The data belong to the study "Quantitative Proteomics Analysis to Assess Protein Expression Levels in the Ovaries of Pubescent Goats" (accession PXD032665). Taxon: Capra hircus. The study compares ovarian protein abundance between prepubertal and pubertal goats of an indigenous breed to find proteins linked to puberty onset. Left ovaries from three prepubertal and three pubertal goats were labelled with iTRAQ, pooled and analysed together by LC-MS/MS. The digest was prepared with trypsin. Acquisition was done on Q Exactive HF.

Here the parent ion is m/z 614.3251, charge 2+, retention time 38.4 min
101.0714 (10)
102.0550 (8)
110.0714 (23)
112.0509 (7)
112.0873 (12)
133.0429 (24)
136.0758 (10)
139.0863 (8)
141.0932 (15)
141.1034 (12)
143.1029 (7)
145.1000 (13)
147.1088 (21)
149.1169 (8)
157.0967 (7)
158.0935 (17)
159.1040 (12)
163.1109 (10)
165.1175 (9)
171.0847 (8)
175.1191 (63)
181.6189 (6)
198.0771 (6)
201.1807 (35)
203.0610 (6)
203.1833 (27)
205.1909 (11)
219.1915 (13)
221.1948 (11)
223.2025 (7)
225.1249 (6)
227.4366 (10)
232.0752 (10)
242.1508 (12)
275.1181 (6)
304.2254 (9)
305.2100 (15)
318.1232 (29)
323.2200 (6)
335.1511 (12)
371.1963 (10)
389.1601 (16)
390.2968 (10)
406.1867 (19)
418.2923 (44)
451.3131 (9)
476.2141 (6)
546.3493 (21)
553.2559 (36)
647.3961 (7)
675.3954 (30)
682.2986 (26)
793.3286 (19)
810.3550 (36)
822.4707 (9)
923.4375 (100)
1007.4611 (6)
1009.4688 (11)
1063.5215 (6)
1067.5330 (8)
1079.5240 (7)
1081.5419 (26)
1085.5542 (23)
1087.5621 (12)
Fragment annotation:
175.1191	y1 +R
335.1511	y2 +C[Carbamidomethyl]
406.1867	y3 +A
553.2559	y4 +F
682.2986	y5 +E
810.3550	y6 +Q
418.2923	b1 +[iTRAQ8plex]-L
546.3493	b2 +Q
675.3954	b3 +E
822.4707	b4 +F
158.0935	y1-NH3
318.1232	y2-NH3
389.1601	y3-NH3
793.3286	y6-NH3
390.2968	a1
647.3961	a3
476.2141	int QEFA
101.0714	imm. Q
102.0550	imm. E
112.0873	imm. R-NH3
133.0429	imm. C(cam)
305.2100	whole tag
Peptide matches:
#1 [iTRAQ8plex]-LQEFAC[Carbamidomethyl]R, confident, 99%
Calculated monoisotopic mass: 1226.6384 Da
Backbone bonds with an ion: 6 of 6
Precursor neutral mass: 1226.636 Da
Residues the ladder does not order: none